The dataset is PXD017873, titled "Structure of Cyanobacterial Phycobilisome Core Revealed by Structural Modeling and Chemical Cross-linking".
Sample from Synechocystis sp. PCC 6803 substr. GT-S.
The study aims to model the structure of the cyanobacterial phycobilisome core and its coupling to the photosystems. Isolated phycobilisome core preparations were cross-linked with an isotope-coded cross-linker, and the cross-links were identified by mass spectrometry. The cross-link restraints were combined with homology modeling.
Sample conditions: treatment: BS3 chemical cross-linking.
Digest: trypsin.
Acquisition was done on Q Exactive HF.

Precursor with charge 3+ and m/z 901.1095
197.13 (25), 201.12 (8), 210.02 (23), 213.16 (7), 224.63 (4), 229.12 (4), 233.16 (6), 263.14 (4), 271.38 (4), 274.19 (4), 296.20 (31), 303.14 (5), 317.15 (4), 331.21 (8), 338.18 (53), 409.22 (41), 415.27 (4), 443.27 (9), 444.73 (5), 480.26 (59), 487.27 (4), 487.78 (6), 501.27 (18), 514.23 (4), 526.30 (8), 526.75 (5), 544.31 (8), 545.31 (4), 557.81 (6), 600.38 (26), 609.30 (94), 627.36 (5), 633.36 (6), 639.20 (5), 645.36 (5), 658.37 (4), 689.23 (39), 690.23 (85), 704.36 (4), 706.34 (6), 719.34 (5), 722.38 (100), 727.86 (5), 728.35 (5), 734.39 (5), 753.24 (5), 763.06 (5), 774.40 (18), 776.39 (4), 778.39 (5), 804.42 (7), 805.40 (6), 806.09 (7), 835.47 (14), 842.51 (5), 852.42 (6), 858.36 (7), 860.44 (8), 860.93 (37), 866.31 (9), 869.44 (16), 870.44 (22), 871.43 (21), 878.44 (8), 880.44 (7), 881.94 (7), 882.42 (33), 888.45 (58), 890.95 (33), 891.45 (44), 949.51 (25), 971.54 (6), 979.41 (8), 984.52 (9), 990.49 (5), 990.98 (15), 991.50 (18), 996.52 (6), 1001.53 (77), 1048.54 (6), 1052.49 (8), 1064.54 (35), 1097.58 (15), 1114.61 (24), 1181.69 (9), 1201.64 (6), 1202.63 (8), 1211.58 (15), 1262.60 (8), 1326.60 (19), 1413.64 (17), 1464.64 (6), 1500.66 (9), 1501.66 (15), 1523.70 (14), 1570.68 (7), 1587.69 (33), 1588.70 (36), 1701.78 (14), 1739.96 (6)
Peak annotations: y2 at 338.18, y3 at 409.22, y4 at 480.26, y5 at 609.30, y6 at 722.38, y7 at 835.47, y8 at 949.51, y9 at 1064.54, y10 at 1211.58, y11 at 1326.60, y12 at 1413.64, y13 at 1500.66, y14 at 1587.69, b2 at 197.13, b3 at 296.20, b4 at 443.27, b5 at 544.31, b6 at 645.36, b7 at 774.40, b8 at 888.45, b9 at 1001.53, b10 at 1114.61, b11 at 1201.64, y6-H2O at 704.36, y11-CH4SO at 1262.60, y14-CH4SO at 1523.70, y14-NH3 at 1570.68, b5-H2O at 526.30, b6-H2O at 627.36, b8-H2O at 870.44, b8-NH3 at 871.43, b10-NH3 at 1097.58, a4 at 415.27, int LS at 201.12, b11 13C at 1202.63, y13 13C at 1501.66, y14 13C at 1588.70
Best hit: PVVFTTENILSSSDM[+15.9949]DNLIEAAYR
ID confidence: 0.99
Mods: oxidation on M15; Calculated monoisotopic mass: 2700.2953 Da; Cleavages seen: 21 of 23; From protein: Phycobilisome rod-core linker polypeptide CpcG (cpcG, P73093); Residues: 28-51; Precursor neutral mass: 2700.307 Da; Order taken from the database: P1-V2, Y23-R24